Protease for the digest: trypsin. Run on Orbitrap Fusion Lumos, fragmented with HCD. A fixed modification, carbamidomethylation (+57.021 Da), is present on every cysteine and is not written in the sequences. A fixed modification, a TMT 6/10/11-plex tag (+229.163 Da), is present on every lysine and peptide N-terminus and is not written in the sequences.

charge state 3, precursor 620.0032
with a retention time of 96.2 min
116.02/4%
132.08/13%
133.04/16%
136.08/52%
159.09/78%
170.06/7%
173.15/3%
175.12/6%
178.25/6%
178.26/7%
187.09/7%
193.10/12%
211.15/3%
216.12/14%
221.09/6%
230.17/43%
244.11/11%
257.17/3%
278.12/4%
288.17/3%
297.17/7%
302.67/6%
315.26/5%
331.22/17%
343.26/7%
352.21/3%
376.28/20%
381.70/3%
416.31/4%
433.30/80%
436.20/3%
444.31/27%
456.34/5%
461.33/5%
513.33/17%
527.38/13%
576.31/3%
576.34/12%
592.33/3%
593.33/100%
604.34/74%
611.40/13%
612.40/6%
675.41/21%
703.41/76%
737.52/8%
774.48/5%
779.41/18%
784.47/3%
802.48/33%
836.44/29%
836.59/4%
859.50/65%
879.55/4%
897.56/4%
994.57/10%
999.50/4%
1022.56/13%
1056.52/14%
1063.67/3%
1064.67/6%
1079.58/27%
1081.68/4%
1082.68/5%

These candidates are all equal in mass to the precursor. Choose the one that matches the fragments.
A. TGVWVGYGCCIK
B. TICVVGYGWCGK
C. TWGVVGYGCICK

Selected: B, TICVVGYGWCGK. How many b and y ions match? 2 for A, 16 for B and 2 for C.

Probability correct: 99%
Fragment matches: y(3)+ (593.33) | y(2)+ (433.30) | Imm-W (159.09) | b(4)+ (703.41) | b(3)+ (604.34) | b(6)+ (859.50) | Imm-Y (136.08) | cleaved tag (230.17) | b(5)+ (802.48) | y(5)+ (836.44) | b(8)+ (1079.58) | b(2)+ (444.31) | a(4)+ (675.41) | y(1)+ (376.28) | y(4)+ (779.41) | b(1)+ (331.22) | Imm-C(cam) (133.04) | int. GW-CO (216.12) | y(7)+ (1056.52) | b(7)+ (1022.56) | int. GY-CO (193.10) | a(3)+ (576.34) | int. GW (244.11) | a(7)+ (994.57) | y(3)++ (297.17) | int. GY (221.09) | a(5)+ (774.48) | y(6)+ (999.50) | a(2)+ (416.31) | int. GYG (278.12) | y(3)-NH3+ (576.31) | b(5)-H2O+ (784.47) | y(4)-NH3++ (381.70)